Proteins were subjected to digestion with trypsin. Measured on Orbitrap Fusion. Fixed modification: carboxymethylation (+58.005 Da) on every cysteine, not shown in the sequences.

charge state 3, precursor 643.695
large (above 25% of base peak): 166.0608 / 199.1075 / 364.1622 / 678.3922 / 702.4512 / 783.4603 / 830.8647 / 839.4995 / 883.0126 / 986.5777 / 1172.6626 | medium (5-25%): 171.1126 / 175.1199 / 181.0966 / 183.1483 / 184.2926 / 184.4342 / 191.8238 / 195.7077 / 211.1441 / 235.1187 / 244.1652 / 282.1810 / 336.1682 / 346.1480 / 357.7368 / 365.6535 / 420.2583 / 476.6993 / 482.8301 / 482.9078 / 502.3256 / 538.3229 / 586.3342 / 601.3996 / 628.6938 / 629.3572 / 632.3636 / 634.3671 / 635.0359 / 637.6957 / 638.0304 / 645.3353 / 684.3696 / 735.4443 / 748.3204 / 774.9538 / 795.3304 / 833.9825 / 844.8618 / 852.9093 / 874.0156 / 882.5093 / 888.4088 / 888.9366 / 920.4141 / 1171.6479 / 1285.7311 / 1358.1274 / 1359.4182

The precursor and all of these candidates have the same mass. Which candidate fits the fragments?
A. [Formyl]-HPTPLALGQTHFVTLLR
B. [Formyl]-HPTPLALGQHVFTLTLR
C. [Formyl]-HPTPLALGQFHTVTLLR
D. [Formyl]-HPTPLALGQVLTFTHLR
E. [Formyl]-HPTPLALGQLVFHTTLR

Option C: [Formyl]-HPTPLALGQFHTVTLLR.

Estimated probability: 90%
Peak annotations: y1 175.1199, y5 601.3996, y6 702.4512, y7 839.4995, y7^2+ 420.2583, y8 986.5777, y10 1171.6479, y10^2+ 586.3342, y12^2+ 678.3922, y14^2+ 783.4603, y15^2+ 833.9825, y16^2+ 882.5093, b1 166.0608, b3 364.1622, b6 645.3353, y11-NH3^2+ 634.3671, y14-NH3^2+ 774.9538, b3-H2O 346.1480, a2 235.1187, a3 336.1682, parent-H2O^3+ 637.6957, int LG 171.1126, int PT-H2O 181.0966, int PL-CO 183.1483, int PT 199.1075, int PL 211.1441, int PLA 282.1810, parent-H2O^3+ isotope 638.0304, y16^2+ isotope 883.0126